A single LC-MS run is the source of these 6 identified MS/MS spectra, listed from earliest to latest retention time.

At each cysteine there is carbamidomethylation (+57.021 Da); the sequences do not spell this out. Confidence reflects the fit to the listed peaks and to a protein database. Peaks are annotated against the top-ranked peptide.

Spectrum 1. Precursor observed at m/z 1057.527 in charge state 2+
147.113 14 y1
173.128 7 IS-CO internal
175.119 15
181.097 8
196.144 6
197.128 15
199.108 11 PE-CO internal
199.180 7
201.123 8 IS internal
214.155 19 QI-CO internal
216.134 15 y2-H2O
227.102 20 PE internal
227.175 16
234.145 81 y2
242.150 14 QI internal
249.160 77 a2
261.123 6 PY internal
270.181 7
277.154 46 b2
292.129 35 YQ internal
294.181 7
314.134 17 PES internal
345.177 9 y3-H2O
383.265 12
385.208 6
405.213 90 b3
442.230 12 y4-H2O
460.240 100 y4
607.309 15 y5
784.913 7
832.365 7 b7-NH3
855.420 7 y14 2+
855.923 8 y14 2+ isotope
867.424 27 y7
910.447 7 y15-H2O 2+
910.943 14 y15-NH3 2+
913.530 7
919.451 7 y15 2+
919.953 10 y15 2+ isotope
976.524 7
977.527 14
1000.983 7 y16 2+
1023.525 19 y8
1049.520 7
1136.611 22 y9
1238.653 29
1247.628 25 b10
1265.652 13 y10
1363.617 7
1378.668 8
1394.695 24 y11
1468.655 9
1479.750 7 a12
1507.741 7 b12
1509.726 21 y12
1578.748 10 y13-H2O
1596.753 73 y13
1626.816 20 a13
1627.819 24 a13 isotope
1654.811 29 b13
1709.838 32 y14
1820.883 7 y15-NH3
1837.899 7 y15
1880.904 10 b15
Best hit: LYQISDEELRPYFPESK, very strong

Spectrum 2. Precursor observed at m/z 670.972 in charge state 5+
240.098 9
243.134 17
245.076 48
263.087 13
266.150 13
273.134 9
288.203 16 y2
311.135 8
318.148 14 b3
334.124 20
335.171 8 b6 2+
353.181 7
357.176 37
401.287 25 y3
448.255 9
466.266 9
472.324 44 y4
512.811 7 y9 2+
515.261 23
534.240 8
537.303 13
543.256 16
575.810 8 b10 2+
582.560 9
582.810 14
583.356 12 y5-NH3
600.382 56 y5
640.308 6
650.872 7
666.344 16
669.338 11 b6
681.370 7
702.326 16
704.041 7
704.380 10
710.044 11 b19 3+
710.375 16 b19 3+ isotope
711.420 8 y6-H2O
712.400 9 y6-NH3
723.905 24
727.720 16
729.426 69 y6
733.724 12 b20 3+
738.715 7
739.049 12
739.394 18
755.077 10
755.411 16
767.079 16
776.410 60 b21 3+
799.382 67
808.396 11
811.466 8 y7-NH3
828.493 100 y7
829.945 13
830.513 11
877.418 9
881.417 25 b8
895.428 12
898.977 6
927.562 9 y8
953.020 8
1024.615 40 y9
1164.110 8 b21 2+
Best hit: LGM[Oxidation]ITHPDIRLPLTELSHSAQPVVEQALIR, strong
Apparently also in the isolation window: LENWPPASIAED, charge 2, m/z 671.32; its peaks: b2 243.134, y2 263.087, y3 334.124, b3 357.176, y5 534.240, b4 543.256, b5 640.308, y7 702.326, y8 799.382, b7 808.396, b8 895.428

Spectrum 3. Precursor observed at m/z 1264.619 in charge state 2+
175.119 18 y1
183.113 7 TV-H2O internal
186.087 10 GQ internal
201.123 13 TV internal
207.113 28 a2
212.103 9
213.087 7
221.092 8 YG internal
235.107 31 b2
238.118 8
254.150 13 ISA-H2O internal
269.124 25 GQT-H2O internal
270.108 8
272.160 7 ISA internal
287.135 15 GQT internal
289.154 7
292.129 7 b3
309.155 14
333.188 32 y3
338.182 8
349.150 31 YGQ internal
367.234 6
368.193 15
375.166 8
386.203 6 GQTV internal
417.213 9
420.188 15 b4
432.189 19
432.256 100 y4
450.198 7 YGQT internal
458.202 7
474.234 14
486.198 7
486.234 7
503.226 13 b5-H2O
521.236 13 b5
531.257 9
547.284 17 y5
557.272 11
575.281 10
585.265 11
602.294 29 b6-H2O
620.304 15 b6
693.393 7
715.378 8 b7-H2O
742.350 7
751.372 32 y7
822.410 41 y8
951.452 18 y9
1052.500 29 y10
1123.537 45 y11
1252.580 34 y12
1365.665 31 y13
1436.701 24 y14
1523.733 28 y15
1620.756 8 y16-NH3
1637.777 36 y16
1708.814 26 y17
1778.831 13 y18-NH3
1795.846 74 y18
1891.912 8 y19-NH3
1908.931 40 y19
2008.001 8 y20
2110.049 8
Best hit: AYGQTVISANSALEATEAGFDVGTR, very strong

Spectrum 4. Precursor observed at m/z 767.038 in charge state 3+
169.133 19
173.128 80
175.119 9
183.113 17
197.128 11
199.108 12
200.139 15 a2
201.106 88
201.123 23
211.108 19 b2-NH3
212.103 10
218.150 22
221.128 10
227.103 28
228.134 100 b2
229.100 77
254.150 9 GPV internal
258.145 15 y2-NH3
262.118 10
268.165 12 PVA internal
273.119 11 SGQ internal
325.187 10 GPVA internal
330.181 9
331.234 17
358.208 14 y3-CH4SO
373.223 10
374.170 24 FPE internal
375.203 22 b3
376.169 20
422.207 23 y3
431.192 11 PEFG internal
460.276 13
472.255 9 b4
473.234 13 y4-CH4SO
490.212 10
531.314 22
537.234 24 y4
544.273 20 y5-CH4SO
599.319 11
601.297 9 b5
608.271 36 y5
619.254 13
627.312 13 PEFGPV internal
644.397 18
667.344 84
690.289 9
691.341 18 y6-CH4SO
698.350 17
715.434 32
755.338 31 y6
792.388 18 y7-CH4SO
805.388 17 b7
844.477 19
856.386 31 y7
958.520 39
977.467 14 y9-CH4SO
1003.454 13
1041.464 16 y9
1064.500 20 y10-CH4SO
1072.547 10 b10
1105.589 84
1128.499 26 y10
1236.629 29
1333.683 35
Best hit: LNFPEFGPVAVSGQTFADM[Oxidation]QK, very strong
Apparently also in the isolation window: TVPMFNEALAELAK, charge 2, m/z 767.40; its peaks: b2 201.123, y2 218.150, y3 331.234, y4 460.276, y5 531.314, y6 644.397, y7 715.434, y8 844.477, y9 958.520, y10 1105.589, y11 1236.629, y12 1333.683

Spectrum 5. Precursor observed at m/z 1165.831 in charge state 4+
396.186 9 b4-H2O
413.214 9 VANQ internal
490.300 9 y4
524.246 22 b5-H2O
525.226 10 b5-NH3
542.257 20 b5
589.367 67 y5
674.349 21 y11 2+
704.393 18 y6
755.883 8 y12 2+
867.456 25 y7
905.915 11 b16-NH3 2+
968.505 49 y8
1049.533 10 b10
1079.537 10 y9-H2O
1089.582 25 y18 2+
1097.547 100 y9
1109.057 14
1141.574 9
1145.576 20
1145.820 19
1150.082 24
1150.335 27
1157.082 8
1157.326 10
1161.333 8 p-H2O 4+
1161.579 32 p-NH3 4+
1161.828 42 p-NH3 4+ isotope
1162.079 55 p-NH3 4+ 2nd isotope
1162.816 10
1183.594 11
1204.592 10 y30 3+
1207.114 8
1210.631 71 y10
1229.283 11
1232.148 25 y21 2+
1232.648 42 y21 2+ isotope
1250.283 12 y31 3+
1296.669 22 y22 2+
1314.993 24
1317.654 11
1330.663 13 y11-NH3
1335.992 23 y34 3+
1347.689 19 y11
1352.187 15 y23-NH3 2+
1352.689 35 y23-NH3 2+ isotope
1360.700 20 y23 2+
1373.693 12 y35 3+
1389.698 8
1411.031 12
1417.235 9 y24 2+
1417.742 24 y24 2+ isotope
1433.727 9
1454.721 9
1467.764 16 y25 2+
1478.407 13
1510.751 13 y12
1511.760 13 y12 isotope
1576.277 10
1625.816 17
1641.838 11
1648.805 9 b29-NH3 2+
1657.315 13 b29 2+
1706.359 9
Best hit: EVANQIGTVHHEM[Oxidation]TYTIQEGLDAIRDVIYHIETYDVTTIR, strong

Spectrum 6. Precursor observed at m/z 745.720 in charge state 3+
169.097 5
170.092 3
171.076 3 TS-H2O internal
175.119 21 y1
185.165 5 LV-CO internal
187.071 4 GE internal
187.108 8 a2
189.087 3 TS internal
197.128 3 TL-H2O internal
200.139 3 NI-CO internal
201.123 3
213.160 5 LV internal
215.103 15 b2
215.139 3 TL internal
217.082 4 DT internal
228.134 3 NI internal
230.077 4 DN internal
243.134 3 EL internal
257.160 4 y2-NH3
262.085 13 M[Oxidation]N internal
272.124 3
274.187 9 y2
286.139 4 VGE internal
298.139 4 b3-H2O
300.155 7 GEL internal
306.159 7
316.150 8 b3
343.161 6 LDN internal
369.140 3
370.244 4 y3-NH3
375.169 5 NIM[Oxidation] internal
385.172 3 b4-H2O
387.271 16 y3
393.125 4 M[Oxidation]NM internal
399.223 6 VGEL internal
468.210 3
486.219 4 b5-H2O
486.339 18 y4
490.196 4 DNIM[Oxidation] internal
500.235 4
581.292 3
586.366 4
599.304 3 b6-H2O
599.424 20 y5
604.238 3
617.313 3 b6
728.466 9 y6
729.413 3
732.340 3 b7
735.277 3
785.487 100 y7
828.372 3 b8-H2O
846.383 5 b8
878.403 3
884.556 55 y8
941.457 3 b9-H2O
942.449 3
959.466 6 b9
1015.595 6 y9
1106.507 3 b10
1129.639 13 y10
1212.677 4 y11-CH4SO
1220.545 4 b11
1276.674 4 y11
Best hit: VDTSTLDNIM[Oxidation]NMVGELVLVR, very strong

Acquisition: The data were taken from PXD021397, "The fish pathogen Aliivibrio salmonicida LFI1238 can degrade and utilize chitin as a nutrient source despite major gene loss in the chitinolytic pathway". Sample origin: Aliivibrio salmonicida LFI1238. Recorded for this sample: strain: LFI1238; medium: minimal medium with 1% beta-chitin as sole carbon source; time: mid-exponential phase. The protease here was trypsin. Instrument: Q Exactive, HCD.